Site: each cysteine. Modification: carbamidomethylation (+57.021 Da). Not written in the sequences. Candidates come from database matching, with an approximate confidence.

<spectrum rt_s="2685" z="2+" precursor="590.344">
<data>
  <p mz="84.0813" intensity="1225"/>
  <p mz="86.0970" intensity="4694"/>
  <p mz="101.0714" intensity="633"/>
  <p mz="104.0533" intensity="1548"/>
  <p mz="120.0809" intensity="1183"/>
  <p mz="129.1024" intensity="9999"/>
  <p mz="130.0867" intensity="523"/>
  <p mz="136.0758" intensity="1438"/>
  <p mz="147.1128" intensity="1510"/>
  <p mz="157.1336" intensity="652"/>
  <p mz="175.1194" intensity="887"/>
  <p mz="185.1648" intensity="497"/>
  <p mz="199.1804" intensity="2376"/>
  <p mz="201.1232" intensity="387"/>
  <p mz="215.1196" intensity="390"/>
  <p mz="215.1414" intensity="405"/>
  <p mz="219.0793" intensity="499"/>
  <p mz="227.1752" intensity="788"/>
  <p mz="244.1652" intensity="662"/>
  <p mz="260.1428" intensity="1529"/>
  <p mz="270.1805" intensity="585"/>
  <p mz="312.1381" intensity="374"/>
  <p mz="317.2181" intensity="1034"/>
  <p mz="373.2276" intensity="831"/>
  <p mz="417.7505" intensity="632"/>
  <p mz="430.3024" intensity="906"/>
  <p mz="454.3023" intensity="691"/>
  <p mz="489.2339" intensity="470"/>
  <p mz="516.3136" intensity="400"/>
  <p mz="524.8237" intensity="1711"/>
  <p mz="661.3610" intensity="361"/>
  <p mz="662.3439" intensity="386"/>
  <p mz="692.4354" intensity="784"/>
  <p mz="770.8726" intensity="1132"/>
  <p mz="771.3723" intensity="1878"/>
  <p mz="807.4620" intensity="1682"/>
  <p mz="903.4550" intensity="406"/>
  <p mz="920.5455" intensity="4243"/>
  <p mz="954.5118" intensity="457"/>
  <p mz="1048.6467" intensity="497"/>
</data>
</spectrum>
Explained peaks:
mz,ion
147.1128,y1
317.2181,y3
430.3024,y4
692.4354,y6
807.4620,y7
920.5455,y8
1048.6467,y9
524.8237,y9 2+
260.1428,b2
373.2276,b3
129.1024,y1-H2O
130.0867,y1-NH3
516.3136,y9-NH3 2+
270.1805,int. VLG
84.0813,Imm-K-NH3
86.0970,Imm-L/I
104.0533,Imm-M
136.0758,Imm-Y
Suggested sequence: MKLDYVLGLK
Confidence: 99%
Other candidates: nothing close
Mods: none
Elemental formula: C55H94N12O14S
Calculated monoisotopic mass: 1178.6733 Da
Intensity explained: 69%
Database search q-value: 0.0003
Taxon: Psylliodes chrysocephalus
Order not shown by the fragments: Y5-V6, G8-L9

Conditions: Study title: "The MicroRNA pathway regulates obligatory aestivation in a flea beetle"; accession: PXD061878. Source species: Psylliodes chrysocephalus. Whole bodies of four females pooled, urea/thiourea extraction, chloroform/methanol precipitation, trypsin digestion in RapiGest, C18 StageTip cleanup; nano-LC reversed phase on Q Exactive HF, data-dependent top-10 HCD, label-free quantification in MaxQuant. Sample details: material: whole body, adult females (pool of 4). Proteolysis was carried out with trypsin. Fragment ions were generated by HCD.